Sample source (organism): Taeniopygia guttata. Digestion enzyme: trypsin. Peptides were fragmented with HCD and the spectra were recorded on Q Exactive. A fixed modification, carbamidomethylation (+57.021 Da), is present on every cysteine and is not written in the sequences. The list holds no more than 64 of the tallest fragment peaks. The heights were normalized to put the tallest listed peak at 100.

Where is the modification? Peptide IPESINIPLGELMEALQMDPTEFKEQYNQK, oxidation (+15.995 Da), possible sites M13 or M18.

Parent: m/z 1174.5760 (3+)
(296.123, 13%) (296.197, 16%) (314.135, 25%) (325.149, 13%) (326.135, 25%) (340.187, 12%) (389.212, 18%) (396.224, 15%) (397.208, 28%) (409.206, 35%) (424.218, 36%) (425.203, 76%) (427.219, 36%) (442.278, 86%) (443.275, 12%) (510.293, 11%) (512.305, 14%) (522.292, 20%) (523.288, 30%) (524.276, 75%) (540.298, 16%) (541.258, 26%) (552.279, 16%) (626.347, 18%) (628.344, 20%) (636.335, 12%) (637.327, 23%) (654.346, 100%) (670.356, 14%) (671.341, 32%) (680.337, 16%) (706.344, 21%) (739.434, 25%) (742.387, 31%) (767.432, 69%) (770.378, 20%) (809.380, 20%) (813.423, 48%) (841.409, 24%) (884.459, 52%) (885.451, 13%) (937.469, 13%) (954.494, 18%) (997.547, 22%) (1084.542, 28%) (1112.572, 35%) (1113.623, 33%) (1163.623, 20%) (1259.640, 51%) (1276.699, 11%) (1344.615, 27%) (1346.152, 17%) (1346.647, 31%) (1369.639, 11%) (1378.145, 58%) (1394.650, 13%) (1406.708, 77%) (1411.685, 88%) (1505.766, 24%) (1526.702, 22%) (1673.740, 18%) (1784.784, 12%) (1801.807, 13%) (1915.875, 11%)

M18 accounts for y13 at 1673.740 and y14 at 1801.807, which M13 cannot do. The peptide is IPESINIPLGELMEALQM(ox)DPTEFKEQYNQK; the site is M18.

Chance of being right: 98%
Fragment annotation: 654.35 -> b6; 1411.69 -> y11; 767.43 -> b7; 1378.15 -> y23²⁺; 427.22 -> b4; 409.21 -> b4-H2O; 1346.65 -> y23-CH4SO²⁺ iso1; 1084.54 -> y8; 397.21 -> internal PLGE; 541.26 -> internal PESIN; 739.43 -> a7; 314.14 -> internal PES; 637.33 -> b6-NH3; 1526.70 -> y12; 706.34 -> y11²⁺; 1163.62 -> b11; 809.38 -> y6; 522.29 -> b5-H2O; 626.35 -> a6; 1673.74 -> y13; 389.21 -> y3; 1346.15 -> y23-CH4SO²⁺; 540.30 -> b5; 552.28 -> y4; 680.34 -> y5; 512.31 -> a5; 296.12 -> internal PES-H2O; 937.47 -> y7; 1394.65 -> y11-NH3; 1801.81 -> y14; 636.34 -> b6-H2O; 1784.78 -> y14-NH3; 340.19 -> b3; 510.29 -> internal PLGEL; 1276.70 -> b12; 1369.64 -> y23-NH3²⁺